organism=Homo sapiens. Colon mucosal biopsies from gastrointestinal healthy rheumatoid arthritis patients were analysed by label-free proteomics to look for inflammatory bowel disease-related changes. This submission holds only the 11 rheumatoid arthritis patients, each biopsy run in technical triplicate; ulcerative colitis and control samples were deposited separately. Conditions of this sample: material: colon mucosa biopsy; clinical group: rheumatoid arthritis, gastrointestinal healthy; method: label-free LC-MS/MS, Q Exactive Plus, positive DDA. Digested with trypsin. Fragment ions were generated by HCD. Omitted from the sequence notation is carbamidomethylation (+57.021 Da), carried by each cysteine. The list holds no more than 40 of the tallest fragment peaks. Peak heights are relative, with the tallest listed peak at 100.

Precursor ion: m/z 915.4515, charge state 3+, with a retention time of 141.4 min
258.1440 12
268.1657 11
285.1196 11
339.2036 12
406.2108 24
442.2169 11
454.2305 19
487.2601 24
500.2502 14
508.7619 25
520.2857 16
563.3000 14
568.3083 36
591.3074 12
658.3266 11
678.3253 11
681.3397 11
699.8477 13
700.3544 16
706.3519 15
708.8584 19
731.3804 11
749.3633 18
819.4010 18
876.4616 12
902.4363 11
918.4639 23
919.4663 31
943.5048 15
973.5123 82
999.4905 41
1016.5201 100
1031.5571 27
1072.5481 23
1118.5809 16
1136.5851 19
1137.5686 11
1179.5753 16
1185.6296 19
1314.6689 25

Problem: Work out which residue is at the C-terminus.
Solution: It is lysine (K).

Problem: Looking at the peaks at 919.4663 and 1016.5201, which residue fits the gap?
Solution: Spacing 97.0538 -> proline (P), residue mass 97.0528.

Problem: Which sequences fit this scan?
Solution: {"KDLYANNVLSGGTTMYPGIADRMQ[Deamidated]K": 0.99}

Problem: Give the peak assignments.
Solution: y4 563.30; y5 678.33; y6 749.36; y8 919.47; y9 1016.52; y9^2 508.76; y10 1179.58; y12^2 706.35; b4 520.29; b5 591.31; b7 819.40; b8 918.46; b9 1031.56; b10 1118.58; y2-18 258.14; y8-17 902.44; y9-17 999.49; y9-17^2 500.25; b3-18 339.20; b13-18^2 658.33; b14-18^2 708.86; int. PGI 268.17; int. PGIAD 454.23